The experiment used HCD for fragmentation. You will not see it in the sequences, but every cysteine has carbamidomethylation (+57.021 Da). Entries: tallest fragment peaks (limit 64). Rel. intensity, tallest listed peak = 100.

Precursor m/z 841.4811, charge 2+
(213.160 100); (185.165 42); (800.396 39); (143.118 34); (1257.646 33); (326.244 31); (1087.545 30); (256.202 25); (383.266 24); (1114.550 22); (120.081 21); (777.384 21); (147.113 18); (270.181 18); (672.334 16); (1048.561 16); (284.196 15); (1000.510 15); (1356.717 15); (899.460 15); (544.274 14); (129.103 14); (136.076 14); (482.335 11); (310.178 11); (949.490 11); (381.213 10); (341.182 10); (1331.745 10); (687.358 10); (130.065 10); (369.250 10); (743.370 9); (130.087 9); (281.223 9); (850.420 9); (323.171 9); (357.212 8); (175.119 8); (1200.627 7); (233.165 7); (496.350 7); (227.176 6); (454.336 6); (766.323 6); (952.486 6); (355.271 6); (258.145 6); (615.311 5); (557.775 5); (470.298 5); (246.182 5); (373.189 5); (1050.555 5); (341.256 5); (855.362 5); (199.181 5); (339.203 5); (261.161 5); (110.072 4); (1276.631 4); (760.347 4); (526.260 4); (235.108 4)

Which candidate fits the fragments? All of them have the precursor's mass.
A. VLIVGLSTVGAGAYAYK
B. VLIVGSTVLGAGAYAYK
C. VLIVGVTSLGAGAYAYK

Selected: A, VLIVGLSTVGAGAYAYK. Compare the matched b and y ions: 17 for A, 14 for B and 15 for C.

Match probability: 99%
Fragment ions: y1 (147.11), y2 (310.18), y3 (381.21), y4 (544.27), y5 (615.31), y6 (672.33), y7 (743.37), y8 (800.40), y9 (899.46), y10 (1000.51), y11 (1087.55), y12 (1200.63), y13 (1257.65), y14 (1356.72), b2 (213.16), b3 (326.24), b5 (482.34), y1-18 (129.10), y1-17 (130.09), a2 (185.17), a5 (454.34), int LI-28 (199.18), int LI (227.18), int AY (235.11), int GLS (258.15), int IVG (270.18), int VGLS (357.21), int LIVG (383.27), immonium Y (136.08)